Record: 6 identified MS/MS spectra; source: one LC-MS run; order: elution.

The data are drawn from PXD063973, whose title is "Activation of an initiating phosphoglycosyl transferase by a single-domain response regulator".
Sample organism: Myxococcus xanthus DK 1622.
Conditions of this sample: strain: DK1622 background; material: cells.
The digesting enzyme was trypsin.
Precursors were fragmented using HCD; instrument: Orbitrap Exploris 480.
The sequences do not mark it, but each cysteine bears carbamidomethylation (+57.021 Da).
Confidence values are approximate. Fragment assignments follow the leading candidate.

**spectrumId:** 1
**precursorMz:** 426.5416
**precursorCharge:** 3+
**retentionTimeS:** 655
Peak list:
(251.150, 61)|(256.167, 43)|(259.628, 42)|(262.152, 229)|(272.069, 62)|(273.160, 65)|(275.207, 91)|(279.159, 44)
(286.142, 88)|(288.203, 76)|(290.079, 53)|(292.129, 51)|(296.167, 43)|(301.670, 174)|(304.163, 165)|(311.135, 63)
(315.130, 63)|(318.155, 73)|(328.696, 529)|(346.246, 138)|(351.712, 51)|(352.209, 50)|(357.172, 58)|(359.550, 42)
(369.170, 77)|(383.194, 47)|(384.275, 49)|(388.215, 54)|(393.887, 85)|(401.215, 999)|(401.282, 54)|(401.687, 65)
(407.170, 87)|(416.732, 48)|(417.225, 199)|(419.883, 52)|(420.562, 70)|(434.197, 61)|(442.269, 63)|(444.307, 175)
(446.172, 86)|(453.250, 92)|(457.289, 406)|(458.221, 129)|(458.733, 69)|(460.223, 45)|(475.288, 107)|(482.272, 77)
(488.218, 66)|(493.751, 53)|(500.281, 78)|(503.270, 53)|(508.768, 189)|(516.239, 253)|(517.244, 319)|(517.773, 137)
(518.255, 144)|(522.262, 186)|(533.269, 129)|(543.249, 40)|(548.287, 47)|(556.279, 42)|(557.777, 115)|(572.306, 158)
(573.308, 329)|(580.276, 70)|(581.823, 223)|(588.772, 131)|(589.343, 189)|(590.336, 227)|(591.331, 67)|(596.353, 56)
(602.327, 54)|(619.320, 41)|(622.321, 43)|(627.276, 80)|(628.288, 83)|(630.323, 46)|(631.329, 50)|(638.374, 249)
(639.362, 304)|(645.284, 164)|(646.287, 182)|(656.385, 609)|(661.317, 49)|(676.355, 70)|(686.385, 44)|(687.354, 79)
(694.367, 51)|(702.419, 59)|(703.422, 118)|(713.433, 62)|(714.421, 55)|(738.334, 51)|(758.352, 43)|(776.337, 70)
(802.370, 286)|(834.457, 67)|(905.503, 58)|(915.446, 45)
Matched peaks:
- y4, 457.289
- y5, 572.306
- y6, 687.354
- y7, 802.370
- y7^2, 401.687
- y8, 915.446
- y9^2, 493.751
- y10^2, 522.262
- y11^2, 557.777
- b3, 292.129
Proposed peptide: YAGAIDDDPRGK
Conf.: fairly confident, 90%
Further peaks fit a co-eluting peptide: VKECIEDPER, charge 3, m/z 425.54; its peaks: y2 304.163, y3 401.215, y4 516.239, b4 517.244, b5 630.323, y5 645.284

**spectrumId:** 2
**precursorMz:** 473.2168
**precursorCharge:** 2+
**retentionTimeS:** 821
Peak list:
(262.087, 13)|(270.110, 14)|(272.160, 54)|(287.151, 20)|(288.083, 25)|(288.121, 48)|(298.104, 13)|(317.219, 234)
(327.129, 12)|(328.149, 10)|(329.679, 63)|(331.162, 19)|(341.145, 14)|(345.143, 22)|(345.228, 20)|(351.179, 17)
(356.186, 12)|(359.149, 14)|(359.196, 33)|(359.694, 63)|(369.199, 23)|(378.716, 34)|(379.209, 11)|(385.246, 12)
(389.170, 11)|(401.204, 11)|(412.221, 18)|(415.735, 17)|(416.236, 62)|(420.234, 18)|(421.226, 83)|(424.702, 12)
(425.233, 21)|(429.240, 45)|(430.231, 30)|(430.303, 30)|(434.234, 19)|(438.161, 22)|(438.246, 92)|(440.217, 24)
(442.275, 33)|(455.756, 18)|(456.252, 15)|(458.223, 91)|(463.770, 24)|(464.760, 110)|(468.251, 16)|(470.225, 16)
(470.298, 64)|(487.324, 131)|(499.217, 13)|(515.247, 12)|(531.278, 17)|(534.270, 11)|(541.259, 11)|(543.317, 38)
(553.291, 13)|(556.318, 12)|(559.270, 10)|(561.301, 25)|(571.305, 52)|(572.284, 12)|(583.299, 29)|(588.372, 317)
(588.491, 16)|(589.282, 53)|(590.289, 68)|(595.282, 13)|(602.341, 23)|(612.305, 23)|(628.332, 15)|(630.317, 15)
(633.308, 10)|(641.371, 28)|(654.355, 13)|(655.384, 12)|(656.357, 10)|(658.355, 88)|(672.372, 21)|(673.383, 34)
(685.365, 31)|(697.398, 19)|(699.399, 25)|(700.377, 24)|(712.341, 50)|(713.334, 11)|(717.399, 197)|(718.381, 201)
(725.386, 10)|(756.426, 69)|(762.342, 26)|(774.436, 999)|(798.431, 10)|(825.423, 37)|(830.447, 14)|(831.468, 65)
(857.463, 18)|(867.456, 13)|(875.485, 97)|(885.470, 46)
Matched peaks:
- y3, 345.228
- y5, 561.301
- y6, 658.355
- y6^2, 329.679
- b3, 288.083
Proposed peptide: DGDPTDGLR
Conf.: fairly confident, 90%

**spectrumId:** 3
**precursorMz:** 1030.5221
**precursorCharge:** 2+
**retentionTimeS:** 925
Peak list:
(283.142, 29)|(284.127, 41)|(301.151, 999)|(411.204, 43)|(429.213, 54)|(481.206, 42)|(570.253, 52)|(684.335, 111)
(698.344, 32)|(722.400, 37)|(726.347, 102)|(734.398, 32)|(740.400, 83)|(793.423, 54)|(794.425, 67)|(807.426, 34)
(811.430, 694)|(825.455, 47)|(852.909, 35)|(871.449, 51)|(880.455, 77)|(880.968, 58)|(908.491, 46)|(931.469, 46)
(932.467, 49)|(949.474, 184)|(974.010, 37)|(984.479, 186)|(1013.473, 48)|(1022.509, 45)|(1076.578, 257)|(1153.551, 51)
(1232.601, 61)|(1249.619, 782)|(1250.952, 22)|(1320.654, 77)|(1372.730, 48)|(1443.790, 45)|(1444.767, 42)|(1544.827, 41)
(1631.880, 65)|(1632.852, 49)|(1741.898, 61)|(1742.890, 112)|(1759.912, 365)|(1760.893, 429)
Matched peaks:
- y3, 301.151
- y4, 429.213
- y10, 984.479
- y13, 1249.619
- y14, 1320.654
- b7, 740.400
- b8, 811.430
- b9, 908.491
- b11, 1076.578
- b14, 1372.730
- b16, 1544.827
- b18, 1759.912
- b18^2, 880.455
- y3-H2O, 283.142
- y3-NH3, 284.127
- y4-H2O, 411.204
- y13-NH3, 1232.601
- b8-H2O, 793.423
- b17-H2O^2, 807.426
- b18-H2O, 1741.898
- b18-NH3, 1742.890
- b18-H2O^2, 871.449
Proposed peptide: LKNPESAAPPAPAQATSQPGQ
Conf.: fairly confident, 90%

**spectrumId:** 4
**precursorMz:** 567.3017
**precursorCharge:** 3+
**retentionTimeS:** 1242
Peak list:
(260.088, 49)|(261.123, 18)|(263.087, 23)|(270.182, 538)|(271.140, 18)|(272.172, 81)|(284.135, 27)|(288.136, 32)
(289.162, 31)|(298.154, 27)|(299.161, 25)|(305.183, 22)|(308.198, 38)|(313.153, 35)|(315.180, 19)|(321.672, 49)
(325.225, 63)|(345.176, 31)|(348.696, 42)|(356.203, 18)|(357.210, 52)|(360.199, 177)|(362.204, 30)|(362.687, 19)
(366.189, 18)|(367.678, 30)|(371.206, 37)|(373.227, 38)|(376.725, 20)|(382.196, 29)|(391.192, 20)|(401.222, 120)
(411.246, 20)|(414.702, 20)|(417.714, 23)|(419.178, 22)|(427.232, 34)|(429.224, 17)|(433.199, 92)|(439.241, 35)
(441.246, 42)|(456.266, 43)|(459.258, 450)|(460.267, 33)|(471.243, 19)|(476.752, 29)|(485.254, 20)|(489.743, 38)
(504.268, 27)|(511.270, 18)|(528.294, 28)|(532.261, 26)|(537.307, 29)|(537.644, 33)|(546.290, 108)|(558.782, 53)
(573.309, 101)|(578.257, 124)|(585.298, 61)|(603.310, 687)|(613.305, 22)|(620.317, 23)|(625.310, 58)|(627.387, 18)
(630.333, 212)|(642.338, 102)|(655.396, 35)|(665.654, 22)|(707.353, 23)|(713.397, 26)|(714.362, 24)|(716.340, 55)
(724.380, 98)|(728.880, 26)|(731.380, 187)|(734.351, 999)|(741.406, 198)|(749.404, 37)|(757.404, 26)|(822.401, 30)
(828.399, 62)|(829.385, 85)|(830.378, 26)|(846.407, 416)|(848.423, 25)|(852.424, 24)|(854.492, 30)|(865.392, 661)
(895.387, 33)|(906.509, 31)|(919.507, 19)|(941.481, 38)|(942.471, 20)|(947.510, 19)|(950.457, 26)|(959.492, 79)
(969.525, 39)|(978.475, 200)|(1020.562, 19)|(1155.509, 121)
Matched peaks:
- y2, 289.162
- y3, 360.199
- y5, 573.309
- y6, 630.333
- y7, 731.380
- y7^2, 366.189
- y8, 846.407
- y9, 959.492
- y14^2, 757.404
- b2, 315.180
- b3, 429.224
- b4, 528.294
- b5, 642.338
- b5^2, 321.672
- b6, 741.406
- b6^2, 371.206
- b7, 854.492
- b8, 969.525
- b8^2, 485.254
- y6-NH3, 613.305
- y7-NH3, 714.362
- y8-H2O, 828.399
- y8-NH3, 829.385
- y8-H2O^2, 414.702
- y9-H2O, 941.481
- y9-NH3, 942.471
- y9-H2O^2, 471.243
- b2-NH3, 298.154
- b4-NH3, 511.270
- b5-NH3, 625.310
- b5-NH3^2, 313.153
- b6-NH3, 724.380
- b6-H2O^2, 362.204
- b6-NH3^2, 362.687
- b8-NH3^2, 476.752
- internal GNV, 271.140
- internal NVNV, 427.232
Proposed peptide: WKNVNVLDTGNVANR
Conf.: confident, 99%
Further peaks fit a co-eluting peptide: GVLMMGSPGTGK, charge 2, m/z 567.79; its peaks: b3 270.182, y3 305.183, b4 401.222, y5 459.258, b5 532.261, y6 546.290, y7 603.310, y8 734.351, y9 865.392, y10 978.475

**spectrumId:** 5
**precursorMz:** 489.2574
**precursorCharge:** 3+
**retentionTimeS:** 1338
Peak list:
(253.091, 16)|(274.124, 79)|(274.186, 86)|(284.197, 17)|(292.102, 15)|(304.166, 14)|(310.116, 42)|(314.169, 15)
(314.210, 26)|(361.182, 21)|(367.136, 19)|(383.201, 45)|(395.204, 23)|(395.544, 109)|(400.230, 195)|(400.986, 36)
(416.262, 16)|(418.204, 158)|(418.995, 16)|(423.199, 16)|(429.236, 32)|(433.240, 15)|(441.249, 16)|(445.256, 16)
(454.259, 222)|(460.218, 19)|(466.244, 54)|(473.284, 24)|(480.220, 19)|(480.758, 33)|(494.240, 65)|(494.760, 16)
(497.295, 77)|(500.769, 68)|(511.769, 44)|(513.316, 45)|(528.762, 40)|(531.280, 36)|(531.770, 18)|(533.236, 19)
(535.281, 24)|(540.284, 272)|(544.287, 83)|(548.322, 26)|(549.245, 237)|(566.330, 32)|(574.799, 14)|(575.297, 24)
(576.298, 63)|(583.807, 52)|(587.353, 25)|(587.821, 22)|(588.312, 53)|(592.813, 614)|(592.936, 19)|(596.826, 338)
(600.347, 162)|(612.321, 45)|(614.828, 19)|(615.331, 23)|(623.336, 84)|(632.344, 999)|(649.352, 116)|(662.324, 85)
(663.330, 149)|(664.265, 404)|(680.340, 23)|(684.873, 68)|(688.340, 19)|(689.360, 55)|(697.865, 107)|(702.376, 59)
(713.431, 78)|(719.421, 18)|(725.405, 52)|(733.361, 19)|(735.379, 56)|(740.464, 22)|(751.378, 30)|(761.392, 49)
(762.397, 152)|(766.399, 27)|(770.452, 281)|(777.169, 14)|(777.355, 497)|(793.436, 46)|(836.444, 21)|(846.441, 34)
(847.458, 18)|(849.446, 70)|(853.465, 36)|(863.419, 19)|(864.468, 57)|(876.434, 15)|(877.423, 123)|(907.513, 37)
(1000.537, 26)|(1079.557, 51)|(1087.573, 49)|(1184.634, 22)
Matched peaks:
- y3, 400.230
- y4, 513.316
- y5, 600.347
- y6, 713.431
- y7, 770.452
- y8, 907.513
- y8^2, 454.259
- y9^2, 511.769
- y10, 1079.557
- y10^2, 540.284
- y11^2, 596.826
- y12^2, 632.344
- y13^2, 697.865
- b3, 274.124
- y3-NH3, 383.201
- y8-H2O^2, 445.256
- y10-H2O^2, 531.280
- y10-NH3^2, 531.770
- y11-H2O^2, 587.821
- y11-NH3^2, 588.312
- y12-H2O^2, 623.336
- internal DH, 253.091
- internal GDH, 310.116
- internal LSL, 314.210
- internal GDHG, 367.136
- internal HGLS, 395.204
- internal LGDH, 423.199
Proposed peptide: AMALGDHGLSLPQR
Conf.: confident, 99%
Further peaks fit a co-eluting peptide: VALPSFQLDGHRK, charge 3, m/z 489.94; its peaks: b3 284.197, y4 497.295, y5 612.321, y6 725.405, y7 853.465, y8 1000.537

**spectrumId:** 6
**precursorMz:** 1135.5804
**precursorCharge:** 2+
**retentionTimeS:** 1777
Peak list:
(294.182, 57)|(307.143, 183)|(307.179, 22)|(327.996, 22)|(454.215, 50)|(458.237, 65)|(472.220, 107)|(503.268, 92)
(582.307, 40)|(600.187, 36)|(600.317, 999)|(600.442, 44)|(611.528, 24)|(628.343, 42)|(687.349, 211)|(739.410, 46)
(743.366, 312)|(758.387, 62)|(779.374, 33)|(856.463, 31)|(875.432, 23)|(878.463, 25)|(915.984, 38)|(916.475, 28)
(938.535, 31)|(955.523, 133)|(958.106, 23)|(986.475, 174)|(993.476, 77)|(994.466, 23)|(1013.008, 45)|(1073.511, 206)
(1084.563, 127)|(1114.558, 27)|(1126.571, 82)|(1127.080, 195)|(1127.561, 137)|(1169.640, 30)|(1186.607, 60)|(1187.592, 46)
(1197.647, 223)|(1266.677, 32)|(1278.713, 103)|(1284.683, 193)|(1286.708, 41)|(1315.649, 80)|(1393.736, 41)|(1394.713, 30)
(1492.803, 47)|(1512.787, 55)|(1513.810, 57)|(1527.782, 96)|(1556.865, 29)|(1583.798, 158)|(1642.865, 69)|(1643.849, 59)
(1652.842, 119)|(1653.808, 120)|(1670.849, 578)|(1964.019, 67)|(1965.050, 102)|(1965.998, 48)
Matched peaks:
- y2, 307.143
- y4, 503.268
- y5, 600.317
- y6, 687.349
- y7, 758.387
- y9, 986.475
- y10, 1073.511
- y11, 1186.607
- y12, 1315.649
- y14, 1527.782
- y16^2, 878.463
- b4, 458.237
- b6, 628.343
- b7, 743.366
- b8, 856.463
- b9, 955.523
- b10, 1084.563
- b11, 1197.647
- b12, 1284.683
- b14, 1512.787
- b15, 1583.798
- b16, 1670.849
- b19, 1964.019
- y19-H2O^2, 1013.008
- b12-H2O, 1266.677
- b16-H2O, 1652.842
- b16-NH3, 1653.808
- b17-H2O^2, 875.432
- p-H2O^2, 1126.571
- p-NH3^2, 1127.080
- internal PPV, 294.182
- internal PPVC, 454.215
Proposed peptide: ARTEGLDLVEISPMASPPVCK
Conf.: confident, 99%